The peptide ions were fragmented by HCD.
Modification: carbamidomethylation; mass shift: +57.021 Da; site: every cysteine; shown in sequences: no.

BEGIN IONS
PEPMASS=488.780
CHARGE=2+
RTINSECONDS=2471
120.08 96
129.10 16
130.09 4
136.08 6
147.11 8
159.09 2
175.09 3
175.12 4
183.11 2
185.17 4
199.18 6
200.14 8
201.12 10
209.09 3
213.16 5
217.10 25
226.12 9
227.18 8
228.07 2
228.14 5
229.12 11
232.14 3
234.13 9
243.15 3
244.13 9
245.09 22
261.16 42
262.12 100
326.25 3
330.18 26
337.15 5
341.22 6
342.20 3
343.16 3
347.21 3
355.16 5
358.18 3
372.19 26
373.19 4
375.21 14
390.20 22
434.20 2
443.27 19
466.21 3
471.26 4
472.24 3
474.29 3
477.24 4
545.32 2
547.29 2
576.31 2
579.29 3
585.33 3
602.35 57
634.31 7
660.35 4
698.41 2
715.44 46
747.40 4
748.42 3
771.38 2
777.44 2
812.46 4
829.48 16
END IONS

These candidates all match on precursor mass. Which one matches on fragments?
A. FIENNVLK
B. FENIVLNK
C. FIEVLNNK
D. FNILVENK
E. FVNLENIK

D
Matching the b and y ions to the spectrum gives 4 for A, 3 for B, 6 for C, 8 for D and 2 for E.

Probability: 0.99
Annotated peaks:
  147.11 y1
  261.16 y2
  390.20 y3
  602.35 y5
  715.44 y6
  829.48 y7
  262.12 b2
  375.21 b3
  129.10 y1-H2O
  130.09 y1-NH3
  243.15 y2-H2O
  244.13 y2-NH3
  372.19 y3-H2O
  472.24 y4-NH3
  585.33 y5-NH3
  698.41 y6-NH3
  812.46 y7-NH3
  245.09 b2-NH3
  358.18 b3-NH3
  471.26 b4-NH3
  234.13 a2
  347.21 a3
  185.17 internal-LV-CO
  199.18 internal-IL-CO
  200.14 internal-NI-CO
  201.12 internal-VE-CO
  213.16 internal-LV
  227.18 internal-IL
  228.14 internal-NI
  229.12 internal-VE
  326.25 internal-ILV
  341.22 internal-NIL
  342.20 internal-LVE
  343.16 internal-VEN
  120.08 F immonium